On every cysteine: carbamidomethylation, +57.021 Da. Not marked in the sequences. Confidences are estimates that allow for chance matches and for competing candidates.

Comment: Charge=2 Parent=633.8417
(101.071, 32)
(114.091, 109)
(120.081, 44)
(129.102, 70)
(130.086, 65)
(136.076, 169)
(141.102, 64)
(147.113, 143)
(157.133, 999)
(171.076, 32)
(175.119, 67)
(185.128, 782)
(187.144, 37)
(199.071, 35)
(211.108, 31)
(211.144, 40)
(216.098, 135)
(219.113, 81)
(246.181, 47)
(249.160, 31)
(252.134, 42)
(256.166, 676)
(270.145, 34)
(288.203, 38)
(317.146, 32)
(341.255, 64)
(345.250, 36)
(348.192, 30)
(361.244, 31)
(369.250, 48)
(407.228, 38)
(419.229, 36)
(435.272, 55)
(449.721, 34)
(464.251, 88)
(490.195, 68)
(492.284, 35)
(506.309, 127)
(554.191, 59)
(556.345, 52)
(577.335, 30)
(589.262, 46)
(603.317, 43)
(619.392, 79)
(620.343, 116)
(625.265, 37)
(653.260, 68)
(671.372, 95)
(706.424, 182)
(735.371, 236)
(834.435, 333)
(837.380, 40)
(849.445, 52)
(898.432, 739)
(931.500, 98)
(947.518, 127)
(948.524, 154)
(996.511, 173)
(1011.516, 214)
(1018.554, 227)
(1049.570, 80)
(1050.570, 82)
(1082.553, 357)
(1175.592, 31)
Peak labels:
- y1 +K, 147.113
- y2 +V, 246.181
- y3 +V, 345.250
- y4 +M[+15.9949], 492.284
- y5 +Q, 620.343
- y6 +D, 735.371
- y7 +Y, 898.432
- y7++, 449.721
- y8 +I, 1011.516
- y9 +A, 1082.553
- b2 +AI, 185.128
- b3 +A, 256.166
- b4 +I, 369.250
- y1-H2O, 129.102
- y1-NH3, 130.086
- y5-CH4SO, 556.345
- y5-NH3, 603.317
- y6-CH4SO, 671.372
- y7-CH4SO, 834.435
- y8-CH4SO, 947.518
- y9-CH4SO, 1018.554
- a2, 157.133
- a4, 341.255
- internal AIY, 348.192
- internal DQM[+15.9949]V, 490.195
- internal YDQM[+15.9949], 554.191
- Imm-Q, 101.071
- Imm-Y, 136.076
Rank 1: AIAIYDQM[+15.9949]VVK (confidence 99%)
PTMs: oxidation on M8
Chemical formula: C57H95N13O17S
Explained intensity: 71%
Backbone bonds with an ion: 9 of 10

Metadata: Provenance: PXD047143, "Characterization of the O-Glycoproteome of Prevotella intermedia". The sample material stems from Prevotella intermedia ATCC 25611 = DSM 20706. Recorded for this sample: strain: ATCC 25611. For digestion, trypsin was used. MS instrument: Orbitrap Fusion Lumos.